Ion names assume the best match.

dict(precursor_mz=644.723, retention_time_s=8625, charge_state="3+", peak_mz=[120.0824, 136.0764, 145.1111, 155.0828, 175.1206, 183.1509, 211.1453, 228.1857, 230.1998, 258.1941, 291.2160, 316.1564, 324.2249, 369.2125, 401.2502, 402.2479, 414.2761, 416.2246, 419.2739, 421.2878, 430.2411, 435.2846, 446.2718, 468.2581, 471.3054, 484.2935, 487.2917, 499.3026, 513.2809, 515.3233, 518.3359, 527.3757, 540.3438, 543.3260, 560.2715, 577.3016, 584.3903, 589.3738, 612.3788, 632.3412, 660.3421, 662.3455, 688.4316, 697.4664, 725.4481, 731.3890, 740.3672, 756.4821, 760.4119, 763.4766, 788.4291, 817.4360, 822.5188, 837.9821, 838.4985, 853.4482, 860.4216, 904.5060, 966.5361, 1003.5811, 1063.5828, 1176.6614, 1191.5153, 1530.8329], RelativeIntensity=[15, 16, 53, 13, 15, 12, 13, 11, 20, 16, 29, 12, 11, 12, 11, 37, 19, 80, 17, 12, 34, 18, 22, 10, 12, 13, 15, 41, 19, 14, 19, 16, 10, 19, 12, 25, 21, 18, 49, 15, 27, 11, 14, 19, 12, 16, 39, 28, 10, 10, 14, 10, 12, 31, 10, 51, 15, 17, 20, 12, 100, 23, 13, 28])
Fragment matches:
136.08 imm Y
175.12 y1
230.20 a1
258.19 b1
324.22 internal-LPI
435.28 b5++
446.27 y4
484.29 b3
515.32 internal-EK(itraq4)L
540.34 b7++
560.27 y5-NH3
577.30 y5
612.38 internal-PEK(itraq4)L
740.37 y6
756.48 b4
822.52 internal-PEK(itraq4)LPI
837.98 y13++
853.45 y7
966.54 y8
1063.58 y9
1176.66 y10
Possible identities: {"(itraq4)-LPEK(itraq4)LPILYMGLTR": 0.99}
Molecular formula: C85[13C]6H154N20[15N]2O21S
Calculated monoisotopic mass: 1931.1522 Da
Cleavages seen: 10 of 13
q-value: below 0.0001
Precursor neutral mass: 1931.147 Da
Residues whose order the peaks leave open: P2-E3, G11-T13

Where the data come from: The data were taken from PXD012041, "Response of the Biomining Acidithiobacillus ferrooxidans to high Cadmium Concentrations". The sample was obtained from Acidithiobacillus ferrooxidans ATCC 53993. Recorded for this sample: strain: ATCC 53993; material: cells; itraq mix: control (114), adapted to 100 mM CdSO4 (115), 60 min shock in 75 mM CdSO4 (116). The digestion used trypsin. Instrument: TripleTOF 5600.